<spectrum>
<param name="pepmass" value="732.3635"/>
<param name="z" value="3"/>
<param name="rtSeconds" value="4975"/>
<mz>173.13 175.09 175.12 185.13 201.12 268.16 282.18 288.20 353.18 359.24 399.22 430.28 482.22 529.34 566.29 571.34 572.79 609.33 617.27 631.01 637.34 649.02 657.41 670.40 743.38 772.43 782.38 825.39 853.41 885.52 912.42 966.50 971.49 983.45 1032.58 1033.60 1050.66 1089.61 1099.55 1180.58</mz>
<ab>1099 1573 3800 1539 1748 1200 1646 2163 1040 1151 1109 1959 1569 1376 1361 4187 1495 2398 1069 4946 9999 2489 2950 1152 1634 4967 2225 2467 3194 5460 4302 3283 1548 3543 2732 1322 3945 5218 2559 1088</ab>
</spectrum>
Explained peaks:
m/z 175.12: y1 +R
m/z 566.29: y4 +YVE
m/z 637.34: y5 +A
m/z 825.39: y7 +GM
m/z 912.42: y8 +S
m/z 983.45: y9 +A
m/z 971.49: b9
m/z 1099.55: b10 +Q
Candidate sequences: {"LPQLVDM(+15.99)SAQIASGMAYVER": "90%"}
Modified residues: oxidation on M7
Calculated monoisotopic mass: 2194.0762 Da
Cleavages seen: 8 of 19
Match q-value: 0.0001
From protein: Proto-oncogene tyrosine-protein kinase Src (Src, P05480)
Location: 362-381
Species: Mus musculus
Observed mass: 2194.069 Da
Residues the ladder does not order: L1-A9, G14-M15, Y17-E19
Probable second peptide in the scan: GNWGYLDQVAALR (2+, m/z 731.88): y2 288.20, y3 359.24, y4 430.28, y5 529.34, y6 657.41, y7 772.43, y8 885.52

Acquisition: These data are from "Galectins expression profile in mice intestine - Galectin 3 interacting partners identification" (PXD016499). Sampled organism(s): Mus musculus. Sample conditions: strain: C57BL/6; material: jejunum enterocytes. Proteolysis was carried out with trypsin. For these spectra the fragmentation method was HCD.